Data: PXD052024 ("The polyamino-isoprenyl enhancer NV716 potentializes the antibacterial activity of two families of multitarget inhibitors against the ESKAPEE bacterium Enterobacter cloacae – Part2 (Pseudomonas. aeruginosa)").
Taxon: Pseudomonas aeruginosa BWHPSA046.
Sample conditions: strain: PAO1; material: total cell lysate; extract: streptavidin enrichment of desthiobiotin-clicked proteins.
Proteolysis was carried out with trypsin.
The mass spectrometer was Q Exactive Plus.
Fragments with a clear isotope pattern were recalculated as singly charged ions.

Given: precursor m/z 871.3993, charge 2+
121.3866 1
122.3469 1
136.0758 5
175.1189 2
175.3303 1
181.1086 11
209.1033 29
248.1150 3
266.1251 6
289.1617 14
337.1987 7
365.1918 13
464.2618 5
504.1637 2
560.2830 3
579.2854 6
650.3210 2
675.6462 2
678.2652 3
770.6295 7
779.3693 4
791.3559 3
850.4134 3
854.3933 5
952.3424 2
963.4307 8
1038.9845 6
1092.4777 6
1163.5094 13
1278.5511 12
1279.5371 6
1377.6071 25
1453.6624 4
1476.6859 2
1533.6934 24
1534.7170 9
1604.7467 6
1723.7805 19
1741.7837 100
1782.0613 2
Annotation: 175.1189 -> y1 +R; 289.1617 -> y2 +N; 678.2652 -> y5 +C(cam)ND; 791.3559 -> y6 +I; 963.4307 -> y8 +AT; 1092.4777 -> y9 +E; 1163.5094 -> y10 +A; 1278.5511 -> y11 +D; 1377.6071 -> y12 +V; 1476.6859 -> y13 +V; 1533.6934 -> y14 +G; 1604.7467 -> y15 +A; 209.1033 -> b2 +HA; 266.1251 -> b3 +G; 365.1918 -> b4 +V; 464.2618 -> b5 +V; 579.2854 -> b6 +D; 650.3210 -> b7 +A; 779.3693 -> b8 +E; 850.4134 -> b9 +A; 1453.6624 -> b14; 248.1150 -> b3-H2O; 181.1086 -> a2; 337.1987 -> a4; 1741.7837 -> precursor
Best hit: HAGVVDAEATIC(cam)NDNR, probability 99%
PTMs: carbamidomethylation on C12; Molecular formula: C69H112N24O27S; Monoisotopic mass: 1740.7849 Da; Error: -0.5 ppm; Explained intensity: 81%; Bond coverage: 13 of 15; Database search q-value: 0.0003; Protein match: Glyceraldehyde-3-phosphate dehydrogenase-like protein (gap2, Q02PG5); Taxon: Pseudomonas aeruginosa; Neutral mass: 1740.784 Da; Order taken from the database: C12-D14